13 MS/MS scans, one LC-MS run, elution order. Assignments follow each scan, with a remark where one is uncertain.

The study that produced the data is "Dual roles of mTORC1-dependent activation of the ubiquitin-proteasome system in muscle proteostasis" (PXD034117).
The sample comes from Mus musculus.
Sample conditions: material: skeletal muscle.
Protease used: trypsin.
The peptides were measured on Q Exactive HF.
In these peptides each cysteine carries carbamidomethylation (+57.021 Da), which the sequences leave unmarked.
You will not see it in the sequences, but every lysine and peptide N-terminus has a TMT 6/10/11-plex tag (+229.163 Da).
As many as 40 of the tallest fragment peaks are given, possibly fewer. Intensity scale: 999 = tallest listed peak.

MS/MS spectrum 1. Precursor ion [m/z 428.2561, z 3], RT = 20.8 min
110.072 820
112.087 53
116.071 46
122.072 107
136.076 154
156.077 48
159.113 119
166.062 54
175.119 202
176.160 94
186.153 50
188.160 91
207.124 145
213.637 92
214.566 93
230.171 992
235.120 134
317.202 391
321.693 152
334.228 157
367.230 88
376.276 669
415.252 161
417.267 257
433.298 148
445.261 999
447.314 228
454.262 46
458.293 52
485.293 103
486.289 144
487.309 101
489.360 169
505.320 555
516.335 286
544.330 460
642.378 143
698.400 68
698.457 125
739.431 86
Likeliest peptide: no confident match

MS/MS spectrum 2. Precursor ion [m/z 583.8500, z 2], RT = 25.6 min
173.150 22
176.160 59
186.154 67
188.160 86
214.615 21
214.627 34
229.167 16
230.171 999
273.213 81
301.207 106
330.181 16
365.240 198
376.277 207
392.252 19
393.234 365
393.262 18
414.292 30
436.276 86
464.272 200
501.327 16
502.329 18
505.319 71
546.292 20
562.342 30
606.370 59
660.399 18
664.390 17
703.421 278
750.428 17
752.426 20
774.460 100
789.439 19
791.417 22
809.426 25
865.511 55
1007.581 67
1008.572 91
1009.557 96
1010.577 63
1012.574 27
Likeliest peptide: not identified

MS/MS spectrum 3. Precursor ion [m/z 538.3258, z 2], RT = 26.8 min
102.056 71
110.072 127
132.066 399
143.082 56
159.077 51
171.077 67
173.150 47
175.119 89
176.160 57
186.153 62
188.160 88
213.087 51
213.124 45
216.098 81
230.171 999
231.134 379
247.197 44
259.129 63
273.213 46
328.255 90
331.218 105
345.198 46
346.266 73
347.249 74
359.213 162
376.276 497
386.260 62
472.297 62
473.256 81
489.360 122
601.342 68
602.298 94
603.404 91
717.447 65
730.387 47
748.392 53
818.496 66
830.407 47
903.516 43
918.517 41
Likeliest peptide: no confident match

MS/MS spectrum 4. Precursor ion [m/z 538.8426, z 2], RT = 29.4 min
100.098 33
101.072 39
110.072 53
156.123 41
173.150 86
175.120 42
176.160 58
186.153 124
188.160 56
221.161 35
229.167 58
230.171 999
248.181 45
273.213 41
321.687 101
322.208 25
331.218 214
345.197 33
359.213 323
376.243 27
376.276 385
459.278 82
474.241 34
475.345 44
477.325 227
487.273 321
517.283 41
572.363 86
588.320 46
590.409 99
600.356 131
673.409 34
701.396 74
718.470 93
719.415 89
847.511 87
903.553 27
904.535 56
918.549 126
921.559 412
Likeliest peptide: none found

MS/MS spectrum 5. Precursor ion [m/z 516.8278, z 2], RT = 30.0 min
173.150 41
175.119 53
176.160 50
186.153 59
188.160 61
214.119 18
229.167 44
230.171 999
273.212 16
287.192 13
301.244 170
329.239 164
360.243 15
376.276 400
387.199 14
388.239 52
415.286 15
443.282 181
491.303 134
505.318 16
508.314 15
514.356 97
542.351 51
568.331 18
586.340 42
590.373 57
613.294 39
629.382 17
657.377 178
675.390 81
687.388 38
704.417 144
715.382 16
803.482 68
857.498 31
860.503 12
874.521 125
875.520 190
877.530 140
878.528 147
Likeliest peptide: no peptide assigned

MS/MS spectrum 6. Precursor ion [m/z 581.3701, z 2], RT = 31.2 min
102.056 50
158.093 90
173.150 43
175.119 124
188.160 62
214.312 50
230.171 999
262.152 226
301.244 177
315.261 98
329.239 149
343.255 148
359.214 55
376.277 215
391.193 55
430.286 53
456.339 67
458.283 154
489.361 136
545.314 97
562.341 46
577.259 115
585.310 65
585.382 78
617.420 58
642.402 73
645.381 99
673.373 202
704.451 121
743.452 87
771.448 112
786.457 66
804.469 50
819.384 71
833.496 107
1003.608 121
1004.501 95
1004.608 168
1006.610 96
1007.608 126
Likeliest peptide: EVSGALK
Posterior probability: 0.80
Fragment annotation:
376.28	y1 +K
489.36	y2 +L
617.42	y4 +GA
704.45	y5 +S
359.21	b1 +E
458.28	b2 +V
545.31	b3 +S
673.37	b5 +GA
786.46	b6 +L
430.29	a2
645.38	a5
102.06	Imm-E
230.17	cleaved tag
Probable second peptide in the scan: LLEGEESR, 2+, precursor 581.32. Ions: y1 175.12, y2 262.15, y3 391.19, b2 456.34, y5 577.26, b3 585.38, b4 642.40, b5 771.45, y7 819.38

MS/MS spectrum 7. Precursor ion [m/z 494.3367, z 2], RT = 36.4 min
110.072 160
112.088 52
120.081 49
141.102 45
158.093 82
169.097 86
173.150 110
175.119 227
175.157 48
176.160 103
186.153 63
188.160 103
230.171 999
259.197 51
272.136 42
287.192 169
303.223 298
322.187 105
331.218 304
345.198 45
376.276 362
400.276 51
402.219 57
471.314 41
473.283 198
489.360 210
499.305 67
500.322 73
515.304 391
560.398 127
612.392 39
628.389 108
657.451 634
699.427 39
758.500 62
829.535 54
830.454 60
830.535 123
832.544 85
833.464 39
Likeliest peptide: no reliable match

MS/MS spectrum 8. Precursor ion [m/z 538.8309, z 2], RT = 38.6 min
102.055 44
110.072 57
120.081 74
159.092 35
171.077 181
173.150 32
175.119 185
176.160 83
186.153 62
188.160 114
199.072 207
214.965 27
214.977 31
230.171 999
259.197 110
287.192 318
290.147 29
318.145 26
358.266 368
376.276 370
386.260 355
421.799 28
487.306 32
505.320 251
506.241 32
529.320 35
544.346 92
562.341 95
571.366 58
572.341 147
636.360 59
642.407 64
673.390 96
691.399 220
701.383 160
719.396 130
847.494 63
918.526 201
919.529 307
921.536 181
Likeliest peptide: none found

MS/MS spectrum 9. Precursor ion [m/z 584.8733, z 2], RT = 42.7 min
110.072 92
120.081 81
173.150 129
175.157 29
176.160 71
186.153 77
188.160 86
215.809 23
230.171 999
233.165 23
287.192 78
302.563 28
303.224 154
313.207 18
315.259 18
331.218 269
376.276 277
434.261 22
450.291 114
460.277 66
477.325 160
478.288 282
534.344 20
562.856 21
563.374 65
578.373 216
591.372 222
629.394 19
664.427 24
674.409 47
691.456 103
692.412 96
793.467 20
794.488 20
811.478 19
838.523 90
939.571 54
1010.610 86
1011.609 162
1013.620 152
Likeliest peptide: no confident match

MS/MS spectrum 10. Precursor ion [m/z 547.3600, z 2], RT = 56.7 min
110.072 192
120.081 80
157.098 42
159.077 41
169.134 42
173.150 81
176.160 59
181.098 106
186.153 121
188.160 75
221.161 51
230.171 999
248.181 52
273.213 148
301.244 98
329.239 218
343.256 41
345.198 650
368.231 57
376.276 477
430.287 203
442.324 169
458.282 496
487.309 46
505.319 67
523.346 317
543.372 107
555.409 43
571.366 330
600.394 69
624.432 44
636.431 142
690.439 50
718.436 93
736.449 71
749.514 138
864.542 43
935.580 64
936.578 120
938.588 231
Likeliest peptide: not identified

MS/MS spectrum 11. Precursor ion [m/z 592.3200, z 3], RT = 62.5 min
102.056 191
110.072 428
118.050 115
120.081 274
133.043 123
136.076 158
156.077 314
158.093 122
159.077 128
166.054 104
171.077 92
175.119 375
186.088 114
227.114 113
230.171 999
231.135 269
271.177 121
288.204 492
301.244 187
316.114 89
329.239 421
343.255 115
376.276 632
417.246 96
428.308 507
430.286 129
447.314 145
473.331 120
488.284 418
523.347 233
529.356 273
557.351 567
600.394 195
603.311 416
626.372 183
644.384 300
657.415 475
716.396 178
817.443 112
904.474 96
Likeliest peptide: none found

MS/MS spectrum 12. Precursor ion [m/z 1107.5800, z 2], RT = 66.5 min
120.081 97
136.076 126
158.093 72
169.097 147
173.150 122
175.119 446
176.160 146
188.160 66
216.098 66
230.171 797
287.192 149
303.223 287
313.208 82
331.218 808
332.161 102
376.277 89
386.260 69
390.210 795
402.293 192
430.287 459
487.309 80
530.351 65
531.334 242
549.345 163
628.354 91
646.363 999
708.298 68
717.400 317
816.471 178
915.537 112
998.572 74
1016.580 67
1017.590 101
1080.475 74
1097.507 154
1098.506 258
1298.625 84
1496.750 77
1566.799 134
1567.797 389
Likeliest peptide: none found

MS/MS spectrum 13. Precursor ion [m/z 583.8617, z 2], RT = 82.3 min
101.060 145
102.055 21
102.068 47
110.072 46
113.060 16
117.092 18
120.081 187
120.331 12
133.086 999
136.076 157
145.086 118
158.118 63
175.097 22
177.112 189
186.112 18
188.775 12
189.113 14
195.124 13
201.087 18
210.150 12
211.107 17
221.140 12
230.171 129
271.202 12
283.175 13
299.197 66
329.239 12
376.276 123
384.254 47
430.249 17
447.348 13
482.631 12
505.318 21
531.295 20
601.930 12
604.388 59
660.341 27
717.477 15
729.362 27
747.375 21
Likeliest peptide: unassigned